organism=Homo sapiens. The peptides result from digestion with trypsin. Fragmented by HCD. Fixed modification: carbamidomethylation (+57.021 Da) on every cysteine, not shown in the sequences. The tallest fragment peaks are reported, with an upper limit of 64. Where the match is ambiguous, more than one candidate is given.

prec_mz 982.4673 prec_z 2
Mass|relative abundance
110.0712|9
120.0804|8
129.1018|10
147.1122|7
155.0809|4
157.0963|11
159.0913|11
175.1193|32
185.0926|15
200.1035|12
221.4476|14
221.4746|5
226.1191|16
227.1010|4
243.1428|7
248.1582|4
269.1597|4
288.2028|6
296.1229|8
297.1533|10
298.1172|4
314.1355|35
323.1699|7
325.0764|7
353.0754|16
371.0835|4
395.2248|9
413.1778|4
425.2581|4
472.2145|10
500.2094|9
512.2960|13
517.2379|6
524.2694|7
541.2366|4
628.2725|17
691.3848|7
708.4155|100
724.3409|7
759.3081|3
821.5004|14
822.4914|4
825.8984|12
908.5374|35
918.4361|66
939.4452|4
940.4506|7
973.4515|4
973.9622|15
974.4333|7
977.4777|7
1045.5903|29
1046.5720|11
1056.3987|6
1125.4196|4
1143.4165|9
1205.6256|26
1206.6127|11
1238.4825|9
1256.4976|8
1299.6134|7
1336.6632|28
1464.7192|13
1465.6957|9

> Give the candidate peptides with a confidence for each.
{"SPEWQMCHSIPVSHIR": 0.99}

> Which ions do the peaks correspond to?
| m/z | ion |
|---|---|
| 110.0712 | imm H |
| 157.0963 | a2 |
| 159.0913 | imm W |
| 175.1193 | y1 |
| 185.0926 | b2 |
| 227.1010 | int PE |
| 288.2028 | y2 |
| 296.1229 | b3-H2O |
| 314.1355 | b3 |
| 425.2581 | y3 |
| 500.2094 | b4 |
| 512.2960 | y4 |
| 541.2366 | int PEWQ |
| 628.2725 | b5 |
| 691.3848 | y6-NH3 |
| 708.4155 | y6 |
| 724.3409 | y12-NH3++ |
| 759.3081 | b6 |
| 821.5004 | y7 |
| 825.8984 | y13++ |
| 908.5374 | y8 |
| 973.4515 | precursor-H2O++ |
| 973.9622 | precursor-NH3++ |
| 1045.5903 | y9 |
| 1056.3987 | b8 |
| 1125.4196 | b9-H2O |
| 1143.4165 | b9 |
| 1205.6256 | y10 |
| 1256.4976 | b10 |
| 1336.6632 | y11 |
| 1464.7192 | y12 |

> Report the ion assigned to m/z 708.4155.
For m/z 708.4155, the assignment is y6: the last 6 residues (PVSHIR), charge 1+.

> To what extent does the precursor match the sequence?
Theoretical m/z = 982.4669, thus error = +0.4 ppm.